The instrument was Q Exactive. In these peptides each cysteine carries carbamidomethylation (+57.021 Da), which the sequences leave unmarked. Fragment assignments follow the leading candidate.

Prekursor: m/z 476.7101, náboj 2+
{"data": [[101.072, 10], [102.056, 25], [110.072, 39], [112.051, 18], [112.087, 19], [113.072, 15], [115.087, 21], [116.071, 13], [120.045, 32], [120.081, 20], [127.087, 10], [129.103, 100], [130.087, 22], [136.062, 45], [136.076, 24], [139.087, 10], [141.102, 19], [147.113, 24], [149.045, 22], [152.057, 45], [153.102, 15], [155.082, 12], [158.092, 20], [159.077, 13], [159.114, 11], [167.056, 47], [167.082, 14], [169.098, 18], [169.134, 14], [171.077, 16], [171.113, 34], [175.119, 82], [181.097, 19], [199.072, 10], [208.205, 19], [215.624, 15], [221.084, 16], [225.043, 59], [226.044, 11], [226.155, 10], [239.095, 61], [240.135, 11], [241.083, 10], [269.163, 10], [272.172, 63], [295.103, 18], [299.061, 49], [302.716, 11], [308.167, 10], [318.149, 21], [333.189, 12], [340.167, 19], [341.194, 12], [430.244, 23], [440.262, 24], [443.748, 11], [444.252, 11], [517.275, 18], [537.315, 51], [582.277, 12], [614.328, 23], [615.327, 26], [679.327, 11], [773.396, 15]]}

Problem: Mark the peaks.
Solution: 102.056 -> a1 | 112.087 -> imm. R-NH3 | 158.092 -> y1-NH3 | 175.119 -> y1 | 199.072 -> b2-H2O | 269.163 -> y5-H3PO4^2+ | 272.172 -> y2 | 318.149 -> y5^2+ | 341.194 -> y3-H3PO4 | 440.262 -> y4-H3PO4 | 537.315 -> y5-H3PO4

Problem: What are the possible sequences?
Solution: ESTPVS(ph)PR (99%)

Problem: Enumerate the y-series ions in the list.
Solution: y1, y2 and y5.

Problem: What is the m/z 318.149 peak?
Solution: m/z 318.149 = y5^2+; the last 5 residues (PVSPR), charge 2+.